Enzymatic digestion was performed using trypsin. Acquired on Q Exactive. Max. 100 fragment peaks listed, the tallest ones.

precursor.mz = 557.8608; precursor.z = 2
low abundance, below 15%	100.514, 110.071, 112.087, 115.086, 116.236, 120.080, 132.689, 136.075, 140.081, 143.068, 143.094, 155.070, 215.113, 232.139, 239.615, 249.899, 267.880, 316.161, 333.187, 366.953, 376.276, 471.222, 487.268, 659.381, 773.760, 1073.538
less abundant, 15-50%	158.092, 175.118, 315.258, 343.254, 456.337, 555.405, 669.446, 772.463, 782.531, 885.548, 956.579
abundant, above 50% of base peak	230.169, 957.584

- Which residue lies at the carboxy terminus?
  Arginine [R].

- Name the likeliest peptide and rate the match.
  [TMT6plex]-IIVNLTGR (99%)

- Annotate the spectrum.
  230.169 = whole tag, 669.446 = b4, 175.118 = y1, 343.254 = b1, 456.337 = b2, 772.463 = y7, 555.405 = b3, 782.531 = b5, 315.258 = a1, 158.092 = y1-17, 215.113 = y2-17, 112.087 = imm(R-17), 316.161 = y3-17, 659.381 = y6, 333.187 = y3, 232.139 = y2

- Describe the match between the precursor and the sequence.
  Referenced to the computed m/z of 557.8609, the error is -0.2 ppm.

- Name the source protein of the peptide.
  40S ribosomal protein S15a (NEMVEDRAFT_v1g159589, A7RJV0), residues 61 to 68.

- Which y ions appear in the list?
  y1, y2, y3, y6 and y7.

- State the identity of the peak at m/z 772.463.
  Ion y7 is the peak at m/z 772.463: the last 7 residues (IVNLTGR), charge 1+.